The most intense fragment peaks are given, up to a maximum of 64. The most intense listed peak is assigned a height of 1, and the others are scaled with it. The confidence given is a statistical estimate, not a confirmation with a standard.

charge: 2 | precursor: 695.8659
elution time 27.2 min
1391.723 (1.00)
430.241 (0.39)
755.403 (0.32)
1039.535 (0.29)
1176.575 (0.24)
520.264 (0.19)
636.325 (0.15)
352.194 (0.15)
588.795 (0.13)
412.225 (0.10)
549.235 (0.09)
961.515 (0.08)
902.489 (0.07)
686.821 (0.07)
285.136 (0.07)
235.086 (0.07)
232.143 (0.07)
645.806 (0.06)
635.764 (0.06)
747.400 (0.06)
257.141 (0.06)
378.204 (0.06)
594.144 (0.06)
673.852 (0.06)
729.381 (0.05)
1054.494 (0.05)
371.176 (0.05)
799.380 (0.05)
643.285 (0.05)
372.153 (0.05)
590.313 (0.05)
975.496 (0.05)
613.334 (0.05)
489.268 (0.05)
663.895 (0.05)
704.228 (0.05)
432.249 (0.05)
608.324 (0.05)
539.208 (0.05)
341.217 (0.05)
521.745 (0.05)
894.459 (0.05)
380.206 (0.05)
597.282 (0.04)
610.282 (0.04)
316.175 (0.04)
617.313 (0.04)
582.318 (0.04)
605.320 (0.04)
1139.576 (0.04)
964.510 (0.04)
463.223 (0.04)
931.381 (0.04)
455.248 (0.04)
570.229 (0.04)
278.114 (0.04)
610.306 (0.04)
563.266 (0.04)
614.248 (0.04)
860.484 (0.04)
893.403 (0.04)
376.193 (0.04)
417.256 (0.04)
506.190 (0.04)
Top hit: TLHHFPLDPASR (0.90)
Error: +1.4 ppm | Bond coverage: 5 of 11 | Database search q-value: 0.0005 | Protein's organism: Caulobacter vibrioides | Order not shown by the fragments: T1-L2, P6-D8, P9-R12
Identified fragments: [(352.19, "b3"), (378.20, "y7 2+"), (412.23, "y4-H2O"), (430.24, "y4"), (520.26, "y9 2+"), (588.80, "y10 2+"), (608.32, "a5"), (636.33, "b5"), (755.40, "y7"), (902.49, "y8"), (1039.54, "y9"), (1176.58, "y10")]

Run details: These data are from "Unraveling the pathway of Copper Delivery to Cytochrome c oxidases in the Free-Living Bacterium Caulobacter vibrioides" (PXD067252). Derived from Caulobacter vibrioides NA1000. Digest: trypsin. The measurements were made on timsTOF Pro.